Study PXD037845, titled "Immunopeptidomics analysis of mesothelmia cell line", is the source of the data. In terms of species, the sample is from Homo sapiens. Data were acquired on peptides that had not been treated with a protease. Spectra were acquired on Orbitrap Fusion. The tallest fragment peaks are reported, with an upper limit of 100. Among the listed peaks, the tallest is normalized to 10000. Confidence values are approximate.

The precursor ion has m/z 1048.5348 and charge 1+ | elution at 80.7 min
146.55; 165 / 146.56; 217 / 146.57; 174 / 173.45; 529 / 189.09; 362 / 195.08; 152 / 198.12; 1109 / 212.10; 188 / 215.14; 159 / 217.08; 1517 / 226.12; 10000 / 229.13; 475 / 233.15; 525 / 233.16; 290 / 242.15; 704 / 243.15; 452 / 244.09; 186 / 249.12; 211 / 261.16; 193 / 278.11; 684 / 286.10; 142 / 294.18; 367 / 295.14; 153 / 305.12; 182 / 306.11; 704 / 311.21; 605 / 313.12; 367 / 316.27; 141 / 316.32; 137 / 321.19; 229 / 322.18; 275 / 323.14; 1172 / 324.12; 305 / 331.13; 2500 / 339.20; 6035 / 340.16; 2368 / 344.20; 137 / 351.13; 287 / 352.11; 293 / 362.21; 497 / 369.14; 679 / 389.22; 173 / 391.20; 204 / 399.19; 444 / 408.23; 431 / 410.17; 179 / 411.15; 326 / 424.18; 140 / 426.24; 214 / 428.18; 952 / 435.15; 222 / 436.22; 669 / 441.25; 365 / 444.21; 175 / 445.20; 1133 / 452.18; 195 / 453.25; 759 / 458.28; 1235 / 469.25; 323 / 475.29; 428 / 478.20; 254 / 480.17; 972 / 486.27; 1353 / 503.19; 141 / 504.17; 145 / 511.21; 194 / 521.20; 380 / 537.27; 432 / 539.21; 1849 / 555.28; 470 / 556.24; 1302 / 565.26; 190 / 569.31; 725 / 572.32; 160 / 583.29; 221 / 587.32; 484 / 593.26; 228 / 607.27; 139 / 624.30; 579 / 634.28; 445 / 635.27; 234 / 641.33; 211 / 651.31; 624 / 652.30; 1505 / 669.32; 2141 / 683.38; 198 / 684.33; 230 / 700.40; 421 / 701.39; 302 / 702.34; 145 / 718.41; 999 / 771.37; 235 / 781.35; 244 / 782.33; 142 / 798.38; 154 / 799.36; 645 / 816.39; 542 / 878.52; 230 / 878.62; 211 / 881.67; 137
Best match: SENPQLFTI
Probability: 0.99
Calculated mass: 1047.5237 Da | Error: +3.7 ppm | Protein's organism: Homo sapiens | Precursor neutral mass: 1047.528 Da | Order not shown by the fragments: S1-E2, T8-I9
Explained peaks:
y2	233.15
y6	718.41
b2	217.08
b3	331.13
b4	428.18
b5	556.24
b6	669.32
b7	816.39
y2-H2O	215.14
y3-H2O	362.21
y4-H2O	475.29
y6-H2O	700.40
y6-NH3	701.39
b4-H2O	410.17
b4-NH3	411.15
b5-NH3	539.21
b6-H2O	651.31
b6-NH3	652.30
b7-H2O	798.38
b7-NH3	799.36
a2	189.09
a6	641.33
internal PQL	339.20
internal NPQ	340.16
internal QLF	389.22
internal NPQL	453.25
internal PQLF	486.27
internal PQLFT	587.32